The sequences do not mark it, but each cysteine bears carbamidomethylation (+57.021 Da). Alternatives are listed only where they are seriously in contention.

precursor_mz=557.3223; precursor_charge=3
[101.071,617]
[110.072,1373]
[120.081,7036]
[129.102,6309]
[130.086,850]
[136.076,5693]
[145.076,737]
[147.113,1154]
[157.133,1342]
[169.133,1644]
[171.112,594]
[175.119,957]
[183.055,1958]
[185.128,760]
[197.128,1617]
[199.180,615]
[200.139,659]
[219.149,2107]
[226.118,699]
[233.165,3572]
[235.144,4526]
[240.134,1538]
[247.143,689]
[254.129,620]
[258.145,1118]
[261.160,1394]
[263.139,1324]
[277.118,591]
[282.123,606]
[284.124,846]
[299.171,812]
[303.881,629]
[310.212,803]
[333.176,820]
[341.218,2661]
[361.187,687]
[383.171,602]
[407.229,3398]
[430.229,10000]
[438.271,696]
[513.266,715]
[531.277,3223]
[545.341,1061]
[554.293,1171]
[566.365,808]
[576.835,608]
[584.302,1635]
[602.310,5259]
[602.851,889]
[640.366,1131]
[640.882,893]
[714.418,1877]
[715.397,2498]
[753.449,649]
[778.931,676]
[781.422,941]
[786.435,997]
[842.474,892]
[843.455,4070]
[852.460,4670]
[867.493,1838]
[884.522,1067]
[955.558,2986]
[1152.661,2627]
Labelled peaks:
  147.113 y1
  333.176 y3
  430.229 y4
  531.277 y5
  602.310 y6
  715.397 y7
  786.435 y8
  843.455 y9
  1152.661 y12
  576.835 y12^2
  640.882 y13^2
  778.931 y15^2
  261.160 b2
  714.418 b6
  884.522 b8
  955.558 b9
  129.102 y1-H2O
  130.086 y1-NH3
  258.145 y2-H2O
  513.266 y5-H2O
  584.302 y6-H2O
  299.171 b5-H2O^2
  867.493 b8-NH3
  233.165 a2
  157.133 int(AL-CO)
  169.133 int(PV-CO)
  171.112 int(LG)
  185.128 int(AL)
  197.128 int(PV)
  277.118 int(FE)
  284.124 int(PGE)
  310.212 int(PVL)
  341.218 int(VLGA)
  438.271 int(PVLGA)
  120.081 F immonium
Sequences that fit:
- IFEKPVLGALATPGEK | 99%
Elemental formula: C78H128N18O22
Mass error: +0.0 ppm
Explained intensity: 64%
Backbone bonds with an ion: 13 of 15
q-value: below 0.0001
Measured neutral mass: 1668.945 Da
Order not fixed by the main ion series: P5-V6, G14-E15

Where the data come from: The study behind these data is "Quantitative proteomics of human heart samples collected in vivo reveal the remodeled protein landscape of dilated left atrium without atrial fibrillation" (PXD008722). Biological source: Homo sapiens. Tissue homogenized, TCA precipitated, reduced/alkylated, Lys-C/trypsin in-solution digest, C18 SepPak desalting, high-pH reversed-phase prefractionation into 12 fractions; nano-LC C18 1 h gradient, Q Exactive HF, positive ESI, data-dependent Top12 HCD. Protein digestion was performed with trypsin. The data were collected using HCD fragmentation.